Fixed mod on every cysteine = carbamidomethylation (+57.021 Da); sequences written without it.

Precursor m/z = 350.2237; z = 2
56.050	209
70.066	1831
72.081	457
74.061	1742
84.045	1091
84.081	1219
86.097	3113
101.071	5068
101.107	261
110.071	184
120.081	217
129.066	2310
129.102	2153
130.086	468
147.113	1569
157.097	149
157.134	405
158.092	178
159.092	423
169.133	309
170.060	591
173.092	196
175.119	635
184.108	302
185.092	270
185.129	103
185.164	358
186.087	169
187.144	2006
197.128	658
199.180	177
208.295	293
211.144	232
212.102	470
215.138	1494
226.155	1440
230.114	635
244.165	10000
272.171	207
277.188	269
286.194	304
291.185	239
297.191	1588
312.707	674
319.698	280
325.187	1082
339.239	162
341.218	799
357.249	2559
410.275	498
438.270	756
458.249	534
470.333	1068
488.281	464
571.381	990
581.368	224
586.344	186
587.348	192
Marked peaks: 147.113 [y1], 244.165 [y2], 357.249 [y3], 470.333 [y4], 571.381 [y5], 286.194 [y5++], 129.066 [b2], 230.114 [b3], 129.102 [y1-H2O], 130.086 [y1-NH3], 226.155 [y2-H2O], 339.239 [y3-H2O], 277.188 [y5-H2O++], 312.707 [y6-H2O++], 212.102 [b3-H2O], 325.187 [b4-H2O], 438.270 [b5-H2O], 101.071 [a2], 341.218 [prec-H2O++], 173.092 [int. AT], 187.144 [int. TL-CO], 197.128 [int. TL-H2O], 211.144 [int. IP], 215.138 [int. TL], 70.066 [immonium P], 74.061 [immonium T], 84.081 [immonium K-NH3], 86.097 [immonium L/I], 101.107 [immonium K]
First choice: GATLIPK (prob. 99%)
Modified residues: none; Formula: C32H58N8O9; Calculated mass: 698.4327 Da; Precursor error: +0.2 ppm; Share of listed intensity explained: 81%; Backbone bonds with an ion: 5 of 6; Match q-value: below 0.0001; Source protein: Probable adenylyltransferase/sulfurtransferase MoeZ (RAM_05685, A0A9R0U6I5); Location: 321-327; Organism: Amycolatopsis mediterranei; Order taken from the database: G1-A2

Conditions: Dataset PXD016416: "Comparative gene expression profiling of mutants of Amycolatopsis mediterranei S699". Sample from Amycolatopsis mediterranei S699. Enzymatic digestion was performed using trypsin. Note that the instrument was Q Exactive.